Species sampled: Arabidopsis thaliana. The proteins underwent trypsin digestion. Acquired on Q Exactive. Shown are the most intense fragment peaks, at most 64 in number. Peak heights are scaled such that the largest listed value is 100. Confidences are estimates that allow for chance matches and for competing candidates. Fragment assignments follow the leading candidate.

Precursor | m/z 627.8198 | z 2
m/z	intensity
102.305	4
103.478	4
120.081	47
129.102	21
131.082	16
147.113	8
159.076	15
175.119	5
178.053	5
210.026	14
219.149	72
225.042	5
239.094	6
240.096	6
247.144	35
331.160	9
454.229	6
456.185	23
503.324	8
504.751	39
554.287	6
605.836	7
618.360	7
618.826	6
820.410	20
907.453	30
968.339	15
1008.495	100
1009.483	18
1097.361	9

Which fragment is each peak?
120.081 = imm(F), 175.119 = y1, 219.149 = a2, 247.144 = b2, 331.160 = internal-DKS, 454.229 = y8^2, 503.324 = y4, 504.751 = y9^2, 554.287 = y10^2, 618.360 = y5, 618.826 = parent-H2O^2, 820.410 = y7, 907.453 = y8, 1008.495 = y9

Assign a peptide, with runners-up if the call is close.
FVTSSDDKSLR 0.99

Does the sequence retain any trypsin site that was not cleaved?
The peptide has 1, after K8.

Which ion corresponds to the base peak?
The identity of the m/z 1008.495 peak is y9: the last 9 residues (TSSDDKSLR), charge 1+.

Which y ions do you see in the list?
y1, y4, y5, y7, y8, y9 and y10.

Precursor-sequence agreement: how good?
Against the calculated m/z of 627.8199, the error is -0.1 ppm.